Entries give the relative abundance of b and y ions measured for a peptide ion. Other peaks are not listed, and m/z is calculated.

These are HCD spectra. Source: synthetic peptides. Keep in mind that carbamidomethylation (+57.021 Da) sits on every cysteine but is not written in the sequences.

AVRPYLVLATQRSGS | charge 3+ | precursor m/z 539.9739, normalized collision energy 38
• mz 106.050 | int 9 | ion y1
• mz 163.071 | int 1 | ion y2
• mz 171.113 | int 13 | ion b2
• mz 250.103 | int 1 | ion y3
• mz 294.169 | int 1 | ion b5 2+
• mz 318.159 | int 5 | ion y6 2+
• mz 327.214 | int 17 | ion b3
• mz 350.711 | int 5 | ion b6 2+
• mz 400.245 | int 2 | ion b7 2+
• mz 406.204 | int 12 | ion y4
• mz 424.267 | int 2 | ion b4
• mz 534.263 | int 24 | ion y5
• mz 587.330 | int 40 | ion b5
• mz 635.311 | int 62 | ion y6
• mz 684.909 | int 2 | ion b12 2+
• mz 700.414 | int 100 | ion b6
• mz 706.348 | int 77 | ion y7
• mz 728.425 | int 1 | ion b13 2+
• mz 799.482 | int 73 | ion b7
• mz 819.432 | int 41 | ion y8
• mz 912.567 | int 9 | ion b8
• mz 918.500 | int 4 | ion y9
• mz 983.604 | int 2 | ion b9

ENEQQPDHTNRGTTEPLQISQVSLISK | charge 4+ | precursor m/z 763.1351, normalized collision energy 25
• mz 147.113 | int 3 | ion y1
• mz 234.145 | int 15 | ion y2
• mz 244.093 | int 3 | ion b2
• mz 323.710 | int 1 | ion y6 2+
• mz 347.229 | int 7 | ion y3
• mz 373.135 | int 2 | ion b3
• mz 387.740 | int 3 | ion y7 2+
• mz 431.256 | int 9 | ion y8 2+
• mz 460.313 | int 6 | ion y4
• mz 487.798 | int 6 | ion y9 2+
• mz 501.194 | int 2 | ion b4
• mz 547.345 | int 31 | ion y5
• mz 551.827 | int 5 | ion y10 2+
• mz 579.919 | int 7 | ion b15 3+
• mz 612.270 | int 17 | ion b16 3+
• mz 629.253 | int 3 | ion b5
• mz 646.413 | int 37 | ion y6
• mz 649.965 | int 6 | ion b17 3+
• mz 656.895 | int 4 | ion y12 2+
• mz 675.295 | int 1 | ion b11 2+
• mz 692.651 | int 20 | ion b18 3+
• mz 730.345 | int 5 | ion b19 3+
• mz 754.330 | int 1 | ion b13 2+
• mz 759.356 | int 5 | ion b20 3+
• mz 774.472 | int 29 | ion y7
• mz 804.854 | int 3 | ion b14 2+
• mz 807.763 | int 1 | ion y22 3+
• mz 835.065 | int 5 | ion b22 3+
• mz 861.504 | int 94 | ion y8
• mz 864.076 | int 1 | ion b23 3+
• mz 869.375 | int 72 | ion b15 2+
• mz 893.135 | int 1 | ion y24 3+
• mz 917.901 | int 11 | ion b16 2+
• mz 936.149 | int 2 | ion y25 3+
• mz 968.476 | int 1 | ion b26 3+
• mz 974.443 | int 82 | ion b17 2+
• mz 974.588 | int 52 | ion y9
• mz 978.391 | int 1 | ion b8
• mz 1038.473 | int 100 | ion b18 2+
• mz 1095.015 | int 14 | ion b19 2+
• mz 1102.647 | int 18 | ion y10
• mz 1138.531 | int 4 | ion b20 2+
• mz 1202.560 | int 4 | ion b21 2+
• mz 1252.094 | int 1 | ion b22 2+
• mz 1295.610 | int 1 | ion b23 2+
• mz 1312.783 | int 1 | ion y12
• mz 1352.152 | int 1 | ion b24 2+
• mz 1737.742 | int 1 | ion b15

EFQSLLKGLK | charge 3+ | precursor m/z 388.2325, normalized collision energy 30
• mz 147.113 | int 90 | ion y1
• mz 159.113 | int 2 | ion y3 2+
• mz 223.160 | int 7 | ion y4 2+
• mz 260.197 | int 33 | ion y2
• mz 279.702 | int 18 | ion y5 2+
• mz 317.218 | int 91 | ion y3
• mz 336.244 | int 24 | ion y6 2+
• mz 379.760 | int 76 | ion y7 2+
• mz 443.790 | int 10 | ion y8 2+
• mz 445.313 | int 83 | ion y4
• mz 558.397 | int 100 | ion y5
• mz 671.481 | int 18 | ion y6
• mz 758.513 | int 17 | ion y7

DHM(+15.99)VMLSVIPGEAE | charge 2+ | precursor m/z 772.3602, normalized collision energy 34
• mz 148.060 | int 15 | ion y1
• mz 219.098 | int 11 | ion y2
• mz 253.093 | int 5 | ion b2
• mz 348.140 | int 1 | ion y3
• mz 400.129 | int 12 | ion b3
• mz 405.162 | int 2 | ion y4
• mz 499.197 | int 16 | ion b4
• mz 502.214 | int 100 | ion y5
• mz 615.298 | int 7 | ion y6
• mz 630.237 | int 16 | ion b5
• mz 663.315 | int 1 | ion b12 2+
• mz 743.321 | int 18 | ion b6
• mz 830.354 | int 8 | ion b7
• mz 929.422 | int 8 | ion b8
• mz 1042.506 | int 10 | ion b9

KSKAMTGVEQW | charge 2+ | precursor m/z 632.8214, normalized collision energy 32
• mz 205.097 | int 96 | ion y1
• mz 216.134 | int 11 | ion b2
• mz 333.156 | int 42 | ion y2
• mz 344.229 | int 17 | ion b3
• mz 402.226 | int 10 | ion b8 2+
• mz 415.266 | int 10 | ion b4
• mz 462.198 | int 6 | ion y3
• mz 466.747 | int 24 | ion b9 2+
• mz 530.776 | int 28 | ion b10 2+
• mz 546.307 | int 26 | ion b5
• mz 647.354 | int 29 | ion b6
• mz 704.376 | int 25 | ion b7
• mz 803.444 | int 87 | ion b8
• mz 932.487 | int 100 | ion b9
• mz 1060.546 | int 49 | ion b10
• mz 1136.541 | int 5 | ion y10

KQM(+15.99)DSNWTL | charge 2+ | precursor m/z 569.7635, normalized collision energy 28
• mz 132.102 | int 38 | ion y1
• mz 233.150 | int 100 | ion y2
• mz 360.653 | int 2 | ion b6 2+
• mz 404.196 | int 7 | ion b3
• mz 419.229 | int 3 | ion y3
• mz 453.692 | int 23 | ion b7 2+
• mz 504.216 | int 17 | ion b8 2+
• mz 519.223 | int 13 | ion b4
• mz 606.255 | int 9 | ion b5
• mz 720.298 | int 96 | ion b6
• mz 906.377 | int 99 | ion b7
• mz 1007.425 | int 19 | ion b8

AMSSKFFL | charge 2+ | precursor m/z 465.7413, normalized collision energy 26
• mz 132.102 | int 17 | ion y1
• mz 203.085 | int 36 | ion b2
• mz 279.170 | int 6 | ion y2
• mz 290.117 | int 4 | ion b3
• mz 364.703 | int 1 | ion y6 2+
• mz 377.149 | int 1 | ion b4
• mz 400.194 | int 1 | ion b7 2+
• mz 426.239 | int 3 | ion y3
• mz 430.223 | int 7 | ion y7 2+
• mz 505.244 | int 2 | ion b5
• mz 554.334 | int 7 | ion y4
• mz 641.366 | int 13 | ion y5
• mz 652.312 | int 6 | ion b6
• mz 728.398 | int 100 | ion y6
• mz 799.381 | int 8 | ion b7
• mz 859.438 | int 4 | ion y7